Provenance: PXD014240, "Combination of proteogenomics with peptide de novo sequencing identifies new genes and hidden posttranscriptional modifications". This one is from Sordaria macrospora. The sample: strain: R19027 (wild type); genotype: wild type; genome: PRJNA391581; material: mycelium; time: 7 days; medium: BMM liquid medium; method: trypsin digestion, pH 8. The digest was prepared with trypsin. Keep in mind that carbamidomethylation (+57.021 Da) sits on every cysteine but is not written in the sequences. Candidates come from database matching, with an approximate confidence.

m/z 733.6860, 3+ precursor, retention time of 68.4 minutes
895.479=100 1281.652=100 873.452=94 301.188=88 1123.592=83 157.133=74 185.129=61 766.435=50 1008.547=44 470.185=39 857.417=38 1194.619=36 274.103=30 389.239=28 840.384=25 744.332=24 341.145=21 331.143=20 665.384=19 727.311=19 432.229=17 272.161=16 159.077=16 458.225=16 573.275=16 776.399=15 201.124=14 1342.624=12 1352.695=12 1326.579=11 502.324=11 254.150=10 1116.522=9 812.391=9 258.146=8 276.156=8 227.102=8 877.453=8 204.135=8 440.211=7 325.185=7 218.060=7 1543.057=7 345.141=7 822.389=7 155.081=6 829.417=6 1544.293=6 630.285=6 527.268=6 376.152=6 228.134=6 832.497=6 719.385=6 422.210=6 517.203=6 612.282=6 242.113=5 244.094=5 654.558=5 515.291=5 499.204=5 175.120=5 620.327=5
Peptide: CGLGELNLPENEPGSSIMPGK
Confidence: 99%
Elemental formula: C92H151N25O33S2; Cleavages seen: 13 of 20; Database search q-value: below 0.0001; Organism: Sordaria macrospora; Neutral mass: 2198.036 Da; Stretches of unproven order: C1-G2, G4-E5, P9-E10, N11-E12, S15-I17, G20-K21
Peak assignments:
204.135	y2 +GK
301.188	y3 +P
432.229	y4 +M
719.385	y7 +SSI
776.399	y8 +G
873.452	y9 +P
1116.522	y11 +NE
1342.624	y13 +PE
218.060	b2 +CG
331.143	b3 +L
517.203	b5 +GE
630.285	b6 +L
744.332	b7 +N
857.417	b8 +L
1326.579	b12
499.204	b5-H2O
612.282	b6-H2O
727.311	b7-NH3
840.384	b8-NH3
829.417	a8
228.134	internal-GLG
242.113	internal-PGS
325.185	internal-NLP
341.145	internal-PEN
470.185	internal-PENE